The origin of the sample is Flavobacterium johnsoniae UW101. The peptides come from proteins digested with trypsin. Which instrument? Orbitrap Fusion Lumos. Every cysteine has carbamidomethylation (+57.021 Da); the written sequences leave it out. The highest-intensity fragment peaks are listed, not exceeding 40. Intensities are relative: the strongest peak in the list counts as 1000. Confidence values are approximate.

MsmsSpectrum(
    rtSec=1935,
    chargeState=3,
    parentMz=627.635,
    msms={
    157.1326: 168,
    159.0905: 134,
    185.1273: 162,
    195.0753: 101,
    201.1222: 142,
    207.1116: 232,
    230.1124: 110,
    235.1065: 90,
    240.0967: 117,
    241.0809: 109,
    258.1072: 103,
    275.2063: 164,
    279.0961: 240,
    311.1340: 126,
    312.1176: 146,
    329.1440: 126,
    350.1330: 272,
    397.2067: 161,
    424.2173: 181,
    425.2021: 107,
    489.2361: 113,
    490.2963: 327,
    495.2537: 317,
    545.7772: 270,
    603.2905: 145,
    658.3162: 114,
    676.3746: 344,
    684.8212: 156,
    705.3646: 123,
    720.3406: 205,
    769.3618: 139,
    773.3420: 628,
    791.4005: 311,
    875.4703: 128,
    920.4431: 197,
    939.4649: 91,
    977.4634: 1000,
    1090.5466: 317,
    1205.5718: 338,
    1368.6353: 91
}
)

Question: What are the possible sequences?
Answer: QEALAYDLGEDWSQKK
Certainty: 99%
Other possibilities: -

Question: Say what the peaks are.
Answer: 275.2063 is y2; 490.2963 is y4; 676.3746 is y5; 791.4005 is y6; 920.4431 is y7; 977.4634 is y8; 489.2361 is y8++; 1090.5466 is y9; 545.7772 is y9++; 1205.5718 is y10; 603.2905 is y10++; 1368.6353 is y11; 684.8212 is y11++; 720.3406 is y12++; 258.1072 is b2; 329.1440 is b3; 240.0967 is b2-H2O; 241.0809 is b2-NH3; 311.1340 is b3-H2O; 312.1176 is b3-NH3; 424.2173 is b4-H2O; 425.2021 is b4-NH3; 495.2537 is b5-H2O; 658.3162 is b6-H2O; 773.3420 is b7-H2O; 230.1124 is a2; 157.1326 is internal-AL-CO; 185.1273 is internal-AL; 207.1116 is internal-AY-CO; 235.1065 is internal-AY; 279.0961 is internal-YD; 350.1330 is internal-AYD; 159.0905 is imm. W

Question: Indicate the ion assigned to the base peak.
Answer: m/z 977.4634 is identified as y8, representing the last 8 residues (GEDWSQKK), charge 1+.

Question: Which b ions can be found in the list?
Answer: b2 and b3.

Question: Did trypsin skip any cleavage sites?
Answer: n = 1; after K15.